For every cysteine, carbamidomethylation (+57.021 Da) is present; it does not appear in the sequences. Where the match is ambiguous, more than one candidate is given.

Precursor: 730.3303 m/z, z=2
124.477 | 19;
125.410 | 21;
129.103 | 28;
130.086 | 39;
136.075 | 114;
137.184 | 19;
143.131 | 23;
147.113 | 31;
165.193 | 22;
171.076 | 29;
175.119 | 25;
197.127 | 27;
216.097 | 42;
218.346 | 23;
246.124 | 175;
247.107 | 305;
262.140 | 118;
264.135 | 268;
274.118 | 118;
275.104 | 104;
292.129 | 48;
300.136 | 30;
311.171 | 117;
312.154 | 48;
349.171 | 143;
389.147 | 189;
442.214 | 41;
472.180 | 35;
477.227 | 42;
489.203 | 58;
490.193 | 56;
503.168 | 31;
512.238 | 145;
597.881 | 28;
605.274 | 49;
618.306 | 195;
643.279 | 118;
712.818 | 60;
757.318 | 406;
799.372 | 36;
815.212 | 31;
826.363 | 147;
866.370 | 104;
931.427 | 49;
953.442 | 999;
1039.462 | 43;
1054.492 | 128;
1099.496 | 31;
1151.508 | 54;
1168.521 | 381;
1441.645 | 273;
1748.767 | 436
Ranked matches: {"QYNTPVNMYSDK": "99%"}
Formula: C63H94N16O22S; Calculated monoisotopic mass: 1458.6449 Da; Error: +0.8 ppm; Cleavages seen: 9 of 11; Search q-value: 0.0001; Stretches of unproven order: Q1-Y2, P5-V6
Fragment assignments: 129.103 (y1-H2O), 130.086 (y1-NH3), 136.075 (immonium Y), 147.113 (y1), 197.127 (int. PV), 216.097 (int. NT), 262.140 (y2), 264.135 (a2), 274.118 (b2-H2O), 275.104 (b2-NH3), 292.129 (b2), 311.171 (int. PVN), 349.171 (y3), 389.147 (b3-NH3), 442.214 (int. PVNM), 477.227 (y8++), 489.203 (b4-H2O), 490.193 (b4-NH3), 512.238 (y4), 605.274 (int. PVNMY), 643.279 (y5), 757.318 (y6), 799.372 (b7-H2O), 953.442 (y8), 1054.492 (y9), 1151.508 (y10-NH3), 1168.521 (y10)

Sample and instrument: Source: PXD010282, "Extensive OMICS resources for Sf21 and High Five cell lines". Organisms in this study: Spodoptera frugiperda and Trichoplusia ni. Sample conditions: strain: High Five; material: cells; extract: tryptic peptides, high pH reversed-phase prefractionated; method: MaxQuant Andromeda peak list, HCD FTMS. Digestion was done with trypsin. Processing: isotope clusters collapsed and converted to charge 1; other peaks left as measured.